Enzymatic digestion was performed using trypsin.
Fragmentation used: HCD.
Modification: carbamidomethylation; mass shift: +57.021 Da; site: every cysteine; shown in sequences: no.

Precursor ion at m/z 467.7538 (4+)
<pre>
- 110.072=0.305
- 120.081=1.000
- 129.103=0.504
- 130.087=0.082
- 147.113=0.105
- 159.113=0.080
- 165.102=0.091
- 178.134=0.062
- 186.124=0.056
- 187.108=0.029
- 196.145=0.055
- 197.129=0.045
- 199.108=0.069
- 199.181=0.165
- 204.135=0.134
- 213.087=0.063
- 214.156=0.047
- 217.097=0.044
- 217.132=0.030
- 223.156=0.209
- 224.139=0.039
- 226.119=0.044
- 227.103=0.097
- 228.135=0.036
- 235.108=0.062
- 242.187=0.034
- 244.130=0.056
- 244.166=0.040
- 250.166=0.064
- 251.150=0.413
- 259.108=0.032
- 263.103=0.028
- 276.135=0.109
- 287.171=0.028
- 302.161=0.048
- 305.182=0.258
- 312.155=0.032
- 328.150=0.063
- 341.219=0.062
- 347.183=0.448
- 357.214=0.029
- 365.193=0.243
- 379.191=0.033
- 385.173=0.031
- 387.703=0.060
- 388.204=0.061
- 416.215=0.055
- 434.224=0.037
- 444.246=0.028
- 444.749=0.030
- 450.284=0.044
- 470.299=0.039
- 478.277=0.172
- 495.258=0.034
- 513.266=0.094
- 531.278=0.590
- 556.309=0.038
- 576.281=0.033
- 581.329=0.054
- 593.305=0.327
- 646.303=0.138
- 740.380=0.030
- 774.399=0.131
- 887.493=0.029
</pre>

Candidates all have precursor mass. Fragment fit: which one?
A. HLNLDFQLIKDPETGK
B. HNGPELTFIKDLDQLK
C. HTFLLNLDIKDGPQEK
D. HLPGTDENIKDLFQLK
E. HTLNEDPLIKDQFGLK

Option A.

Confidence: confident
Fragment annotation: 147.11 y1; 204.14 y2; 305.18 y3; 434.22 y4; 531.28 y5; 646.30 y6; 774.40 y7; 387.70 y7(2+); 444.25 y8(2+); 251.15 b2; 365.19 b3; 478.28 b4; 593.31 b5; 129.10 y1-H2O; 130.09 y1-NH3; 186.12 y2-H2O; 187.11 y2-NH3; 287.17 y3-H2O; 416.22 y4-H2O; 513.27 y5-H2O; 379.19 y7-NH3(2+); 556.31 y10-NH3(2+); 347.18 b3-H2O; 576.28 b5-NH3; 223.16 a2; 450.28 a4; 199.11 PE-CO internal; 213.09 DP internal; 227.10 PE internal; 228.14 LN internal; 235.11 DF-CO internal; 242.19 IK internal; 244.13 KD internal; 263.10 DF internal; 276.14 FQ internal; 328.15 PET internal; 341.22 LNL internal; 357.21 IKD internal; 385.17 PETG internal; 470.30 LIKD internal; 110.07 immonium H; 120.08 immonium F; 444.75 y8(2+) M+1